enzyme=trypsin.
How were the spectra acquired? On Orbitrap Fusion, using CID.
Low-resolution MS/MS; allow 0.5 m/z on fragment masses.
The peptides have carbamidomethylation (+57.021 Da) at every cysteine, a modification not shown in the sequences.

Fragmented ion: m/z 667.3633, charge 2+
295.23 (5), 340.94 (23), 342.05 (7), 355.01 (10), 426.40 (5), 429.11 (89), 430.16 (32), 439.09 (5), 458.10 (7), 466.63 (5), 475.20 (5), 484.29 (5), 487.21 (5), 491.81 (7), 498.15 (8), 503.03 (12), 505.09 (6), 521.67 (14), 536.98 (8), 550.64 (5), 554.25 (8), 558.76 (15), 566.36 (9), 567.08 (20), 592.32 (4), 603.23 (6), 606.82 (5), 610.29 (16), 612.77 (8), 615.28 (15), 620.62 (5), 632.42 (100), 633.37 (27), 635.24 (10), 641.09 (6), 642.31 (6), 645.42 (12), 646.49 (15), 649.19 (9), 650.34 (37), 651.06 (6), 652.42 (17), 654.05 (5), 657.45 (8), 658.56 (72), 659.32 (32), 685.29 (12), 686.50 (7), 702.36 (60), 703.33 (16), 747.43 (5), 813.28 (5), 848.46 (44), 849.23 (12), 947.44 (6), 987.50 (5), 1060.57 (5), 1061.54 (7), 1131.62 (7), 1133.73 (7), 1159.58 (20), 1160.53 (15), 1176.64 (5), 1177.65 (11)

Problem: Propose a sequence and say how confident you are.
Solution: SNKRTDNMIVR, secure, 99%

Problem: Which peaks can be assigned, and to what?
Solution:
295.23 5 none
340.94 23 none
342.05 7 none
355.01 10 none
426.40 5 none
429.11 89 none
430.16 32 none
439.09 5 none
458.10 7 none
466.63 5 none
475.20 5 none
484.29 5 none
487.21 5 none
491.81 7 none
498.15 8 none
503.03 12 y8^2+
505.09 6 none
521.67 14 none
536.98 8 none
550.64 5 none
554.25 8 none
558.76 15 none
566.36 9 none
567.08 20 y9^2+
592.32 4 none
603.23 6 none
606.82 5 none
610.29 16 none
612.77 8 none
615.28 15 y5-NH3 or y10-H2O^2+
620.62 5 none
632.42 100 y5
633.37 27 y5 13C
635.24 10 none
641.09 6 none
642.31 6 none
645.42 12 none
646.49 15 none
649.19 9 none
650.34 37 none
651.06 6 none
652.42 17 none
654.05 5 none
657.45 8 none
658.56 72 parent-H2O^2+
659.32 32 none
685.29 12 b6-NH3
686.50 7 none
702.36 60 b6
703.33 16 b6 13C
747.43 5 y6
813.28 5 none
848.46 44 y7
849.23 12 none
947.44 6 b8
987.50 5 y8-NH3
1060.57 5 b9
1061.54 7 none
1131.62 7 a10
1133.73 7 none
1159.58 20 b10
1160.53 15 b10 13C
1176.64 5 none
1177.65 11 none